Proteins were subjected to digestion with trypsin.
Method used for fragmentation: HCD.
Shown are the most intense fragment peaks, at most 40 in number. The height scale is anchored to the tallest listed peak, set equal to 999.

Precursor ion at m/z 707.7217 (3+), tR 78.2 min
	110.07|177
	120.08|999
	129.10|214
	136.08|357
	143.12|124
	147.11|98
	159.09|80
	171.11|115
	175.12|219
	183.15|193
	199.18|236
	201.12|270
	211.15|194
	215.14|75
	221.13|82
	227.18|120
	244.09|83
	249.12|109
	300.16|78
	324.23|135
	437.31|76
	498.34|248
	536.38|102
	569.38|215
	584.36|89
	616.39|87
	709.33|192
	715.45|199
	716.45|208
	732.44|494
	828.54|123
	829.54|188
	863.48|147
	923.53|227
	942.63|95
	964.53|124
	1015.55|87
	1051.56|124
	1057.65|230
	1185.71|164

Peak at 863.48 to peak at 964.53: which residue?
The residue matching the gap of 101.05 is threonine (T), residue mass 101.05.

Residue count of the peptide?
It contains 19 residues.

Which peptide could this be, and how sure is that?
1. IPIIVTGNDFSTMYAPLIR (confidence 99%)

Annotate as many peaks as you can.
120.08 is Imm-F, 136.08 is Imm-Y, 175.12 is y1, 183.15 is a2, 199.18 is int(II-CO), 201.12 is int(VT), 211.15 is b2, 227.18 is int(II), 324.23 is b3, 437.31 is b4, 498.34 is y4, 536.38 is b5, 569.38 is y5, 732.44 is y6, 863.48 is y7, 923.53 is b9, 964.53 is y8, 1051.56 is y9

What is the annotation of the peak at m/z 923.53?
The signal at m/z 923.53 is annotated b9: the first 9 residues (IPIIVTGND), charge 1+.

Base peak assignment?
The peak at m/z 120.08 comes from Imm-F, that is, the immonium ion of phenylalanine.

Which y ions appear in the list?
y1, y4, y5, y6, y7, y8 and y9.

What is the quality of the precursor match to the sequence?
The theoretical value, m/z 707.7186, yields a relative error of +4.4 ppm.